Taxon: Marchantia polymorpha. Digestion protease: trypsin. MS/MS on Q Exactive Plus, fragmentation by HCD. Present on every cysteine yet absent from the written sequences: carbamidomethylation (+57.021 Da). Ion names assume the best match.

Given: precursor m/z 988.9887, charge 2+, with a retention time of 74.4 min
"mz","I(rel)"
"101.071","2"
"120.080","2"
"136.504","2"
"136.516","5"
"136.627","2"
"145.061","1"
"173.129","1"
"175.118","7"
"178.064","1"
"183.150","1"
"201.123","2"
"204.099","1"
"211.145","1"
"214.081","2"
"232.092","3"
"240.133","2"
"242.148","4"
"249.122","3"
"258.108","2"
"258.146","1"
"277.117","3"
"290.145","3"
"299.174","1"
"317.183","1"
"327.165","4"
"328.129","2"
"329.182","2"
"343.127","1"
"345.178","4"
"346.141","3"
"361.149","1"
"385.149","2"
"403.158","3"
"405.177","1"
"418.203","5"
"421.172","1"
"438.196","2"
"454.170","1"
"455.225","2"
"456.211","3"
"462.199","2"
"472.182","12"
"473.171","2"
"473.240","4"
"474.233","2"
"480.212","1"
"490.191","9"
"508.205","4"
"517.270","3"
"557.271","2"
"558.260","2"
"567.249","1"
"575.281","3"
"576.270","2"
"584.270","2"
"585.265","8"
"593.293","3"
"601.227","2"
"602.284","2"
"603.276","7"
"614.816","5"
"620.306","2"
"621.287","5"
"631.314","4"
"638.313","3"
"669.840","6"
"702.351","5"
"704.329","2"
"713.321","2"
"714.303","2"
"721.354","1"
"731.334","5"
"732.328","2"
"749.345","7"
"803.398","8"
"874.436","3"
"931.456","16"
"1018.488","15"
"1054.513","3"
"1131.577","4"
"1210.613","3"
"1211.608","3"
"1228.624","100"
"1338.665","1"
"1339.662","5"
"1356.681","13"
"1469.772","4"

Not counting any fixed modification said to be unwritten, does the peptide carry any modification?
No modification to report.

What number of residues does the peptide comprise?
Its length is 19 residues.

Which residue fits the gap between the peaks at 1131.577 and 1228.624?
Taking the difference yields 97.047, in agreement with proline (P), residue mass 97.053.

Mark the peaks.
imm(Q) at 101.071, imm(F) at 120.080, int SG at 145.061, int SL-28 at 173.129, y1 at 175.118, int PL-28 at 183.150, int SL at 201.123, int PL at 211.145, int SGS-18 at 214.081, int SGS at 232.092, int GSL-18 at 240.133, int LQ at 242.148, a2 at 249.122, int GSL at 258.146, b2 at 277.117, y2 at 290.145, int SLQ at 329.182, int SGSL at 345.178, b3-18 at 346.141, b4-18 at 403.158, y3 at 418.203, b4 at 421.172, b5-18 at 490.191, b5 at 508.205, y4 at 517.270, a6 at 593.293, b6-18 at 603.276, y12(2+) at 614.816, b6 at 621.287, y5 at 631.314, y13-18(2+) at 669.840, y6 at 702.351, a7 at 721.354, b7-18 at 731.334, b7 at 749.345, y7 at 803.398, y8 at 874.436, y9 at 931.456, y10 at 1018.488, y11 at 1131.577, y12-18 at 1210.613, y12-17 at 1211.608, y12 at 1228.624, y13-18 at 1338.665, y13-17 at 1339.662, y13 at 1356.681, y14 at 1469.772

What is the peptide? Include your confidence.
EFSGSLQPLSGATANVQDR, 0.99

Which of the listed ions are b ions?
b2, b4, b5, b6 and b7.

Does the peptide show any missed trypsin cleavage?
No site was missed.